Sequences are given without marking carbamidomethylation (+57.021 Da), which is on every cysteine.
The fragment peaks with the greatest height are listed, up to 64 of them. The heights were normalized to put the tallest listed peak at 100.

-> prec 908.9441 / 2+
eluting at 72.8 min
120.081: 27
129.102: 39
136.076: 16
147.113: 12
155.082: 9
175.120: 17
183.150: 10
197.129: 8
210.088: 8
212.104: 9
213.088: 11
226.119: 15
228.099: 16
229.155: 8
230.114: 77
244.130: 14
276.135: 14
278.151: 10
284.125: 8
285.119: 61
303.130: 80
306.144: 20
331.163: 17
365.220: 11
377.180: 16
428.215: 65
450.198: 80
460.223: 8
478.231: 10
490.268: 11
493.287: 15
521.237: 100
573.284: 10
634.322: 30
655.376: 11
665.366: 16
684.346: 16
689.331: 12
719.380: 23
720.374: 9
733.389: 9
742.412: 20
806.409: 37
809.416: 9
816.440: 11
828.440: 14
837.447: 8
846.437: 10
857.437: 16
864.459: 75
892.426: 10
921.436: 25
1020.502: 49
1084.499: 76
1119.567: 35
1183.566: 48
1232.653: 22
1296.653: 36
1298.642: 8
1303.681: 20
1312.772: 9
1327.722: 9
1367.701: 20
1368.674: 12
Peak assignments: 120.081 (immonium F), 129.102 (y1-H2O), 136.076 (immonium Y), 147.113 (y1), 228.099 (b2-H2O), 276.135 (internal GFA), 285.119 (b3-H2O), 303.130 (b3), 306.144 (internal TGF), 377.180 (internal TGFA), 450.198 (b4), 521.237 (b5), 634.322 (b6), 655.376 (y6-CH4SO), 684.346 (y12(2+)), 719.380 (y6), 733.389 (b7), 742.412 (y7-CH4SO), 806.409 (y7), 857.437 (y8-CH4SO), 921.436 (y8), 1020.502 (y9-CH4SO), 1084.499 (y9), 1119.567 (y10-CH4SO), 1183.566 (y10), 1232.653 (y11-CH4SO), 1296.653 (y11), 1367.701 (y12)
Proposed peptide: (carb)-TTGFALVYDSPEAM(ox)KK
Certainty: probable
PTMs: carbamylation on the N-terminus and oxidation on M14
Elemental formula: C80H125N19O27S
Precursor error: +1.3 ppm
Share of listed intensity explained: 62%
Cleavages seen: 9 of 15
Residues the ladder does not order: T1-G3, P11-K15

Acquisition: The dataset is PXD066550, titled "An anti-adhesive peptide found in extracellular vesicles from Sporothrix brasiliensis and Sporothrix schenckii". Origin (species): Sporothrix sp. The enzyme used for digestion was trypsin. Mass spectrometer: Orbitrap Exploris 480. Fragmentation method: HCD.